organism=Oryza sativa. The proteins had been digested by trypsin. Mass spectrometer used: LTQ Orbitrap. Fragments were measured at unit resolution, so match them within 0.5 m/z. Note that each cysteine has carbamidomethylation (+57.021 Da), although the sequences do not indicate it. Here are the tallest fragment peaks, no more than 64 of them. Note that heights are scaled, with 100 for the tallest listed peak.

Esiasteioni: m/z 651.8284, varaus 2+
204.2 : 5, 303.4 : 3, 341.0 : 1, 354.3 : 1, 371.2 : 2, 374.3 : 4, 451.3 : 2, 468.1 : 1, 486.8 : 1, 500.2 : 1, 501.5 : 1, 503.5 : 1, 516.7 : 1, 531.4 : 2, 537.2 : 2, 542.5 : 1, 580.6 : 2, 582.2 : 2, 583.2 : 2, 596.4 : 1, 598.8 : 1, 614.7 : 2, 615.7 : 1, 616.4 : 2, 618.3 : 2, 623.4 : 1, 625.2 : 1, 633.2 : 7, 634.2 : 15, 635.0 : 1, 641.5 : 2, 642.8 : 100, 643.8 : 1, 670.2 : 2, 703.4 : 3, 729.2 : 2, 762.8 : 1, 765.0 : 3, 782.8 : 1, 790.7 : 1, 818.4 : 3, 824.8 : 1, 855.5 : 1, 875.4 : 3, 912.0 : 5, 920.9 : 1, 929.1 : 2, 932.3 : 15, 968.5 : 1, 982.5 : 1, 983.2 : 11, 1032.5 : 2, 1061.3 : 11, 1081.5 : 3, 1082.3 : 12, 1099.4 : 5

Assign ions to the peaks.
642.8 -> p-H2O++ | 932.3 -> y(10)+ | 1082.3 -> b(11)-NH3+ | 1061.3 -> y(11)+ | 983.2 -> b(10)-NH3+ | 204.2 -> y(2)+ | 1099.4 -> b(11)+ | 374.3 -> y(4)+ | 703.4 -> y(7)+ | 303.4 -> y(3)+ | 875.4 -> y(9)+ | 1081.5 -> b(11)-H2O+ | 818.4 -> y(8)+ | 583.2 -> b(6)-NH3+ | 582.2 -> b(6)-H2O+ | 371.2 -> b(3)+ | 670.2 -> b(7)-NH3+ | 616.4 -> y(6)+

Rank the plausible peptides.
QLEGGDSLEAVGK (very strong)

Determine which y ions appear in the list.
y2, y3, y4, y6, y7, y8, y9, y10 and y11.

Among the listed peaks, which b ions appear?
b3 and b11.

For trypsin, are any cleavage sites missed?
None.